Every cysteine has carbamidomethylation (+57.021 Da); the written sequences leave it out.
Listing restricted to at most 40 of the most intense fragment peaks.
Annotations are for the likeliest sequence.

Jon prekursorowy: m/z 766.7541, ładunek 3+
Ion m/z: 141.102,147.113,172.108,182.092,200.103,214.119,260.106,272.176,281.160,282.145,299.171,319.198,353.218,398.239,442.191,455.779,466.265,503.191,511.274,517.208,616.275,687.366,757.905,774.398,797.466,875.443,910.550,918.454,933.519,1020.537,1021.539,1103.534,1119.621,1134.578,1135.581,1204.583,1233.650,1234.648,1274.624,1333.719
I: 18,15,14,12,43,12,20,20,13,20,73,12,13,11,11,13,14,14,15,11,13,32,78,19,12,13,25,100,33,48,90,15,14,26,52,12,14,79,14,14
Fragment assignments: 147.113 y1 +K, 687.366 y7, 774.398 y8 +S, 875.443 y9 +T, 1103.534 y12 +GGN, 1204.583 y13 +T, 797.466 b7, 910.550 b8 +L, 455.779 b8++
Candidate sequences:
* KHIAAYLLLATGGNTSPSAADVK	high
Modifications: none; Chemical formula: C102H168N28O32; Precursor error: +1.1 ppm; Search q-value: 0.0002; Organism: Phaffia rhodozyma; Order not shown by the fragments: K1-L7, L9-A10, G12-N14, P17-V22
Looks chimeric with: VCENIPMVLCGNK, 2+, precursor 767.37. Ions: 260.106 b2, 503.191 b4, 616.275 b5, 918.454 y8, 1274.624 y11

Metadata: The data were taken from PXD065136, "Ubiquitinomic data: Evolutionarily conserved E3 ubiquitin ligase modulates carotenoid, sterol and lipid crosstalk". Sample source (organism): Phaffia rhodozyma. Sample details: strain: CBS 6938; genotype: wild type; material: cells; time: 12 h culture; extract: K-ε-GG ubiquitin remnant peptide enrichment. The protease here was trypsin. Spectra were recorded on Q Exactive HF-X using HCD fragmentation.